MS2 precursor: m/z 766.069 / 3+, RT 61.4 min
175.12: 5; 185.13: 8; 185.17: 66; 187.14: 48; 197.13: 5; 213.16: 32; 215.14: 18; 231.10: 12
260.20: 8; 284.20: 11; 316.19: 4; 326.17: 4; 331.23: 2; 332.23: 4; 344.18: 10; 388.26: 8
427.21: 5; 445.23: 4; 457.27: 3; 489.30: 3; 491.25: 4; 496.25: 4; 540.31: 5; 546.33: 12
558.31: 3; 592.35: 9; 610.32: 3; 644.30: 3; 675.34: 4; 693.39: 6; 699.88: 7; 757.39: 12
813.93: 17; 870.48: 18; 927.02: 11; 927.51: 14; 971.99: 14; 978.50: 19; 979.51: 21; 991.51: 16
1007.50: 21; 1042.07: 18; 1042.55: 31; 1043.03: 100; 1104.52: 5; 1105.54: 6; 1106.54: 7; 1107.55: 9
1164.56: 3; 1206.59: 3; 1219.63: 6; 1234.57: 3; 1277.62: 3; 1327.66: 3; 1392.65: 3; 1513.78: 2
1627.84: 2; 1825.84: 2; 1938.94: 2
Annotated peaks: a2 = 185.17; b2 = 213.16; y2 = 260.20; b3 = 284.20; y3 = 331.23; y4 = 388.26; y5 = 489.30; y6 = 546.33; b11 2+ = 610.32; y7 = 693.39; y10 = 978.50; y10 isotope = 979.51; b11 = 1219.63; y13 = 1327.66
First choice: IVAAETDRLSYVGNNFGTGALK
Assignment confidence: 99%
Intensity explained: 29%; Bonds covered: 11 of 21; Protein match: DNA-directed RNA polymerase I subunit RPA49 (Polr1e, Q8K202); Position in protein: 74-95; Species: Mus musculus; Residues whose order the peaks leave open: I1-V2, A4-L9, S10-Y11, G13-N15, L21-K22

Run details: The origin of the sample is Mus musculus. Sample conditions: material: nuclear extract; extract: GFP-trap immunoprecipitate. The protease used was trypsin. Instrument and fragmentation method: Q Exactive HF-X, HCD.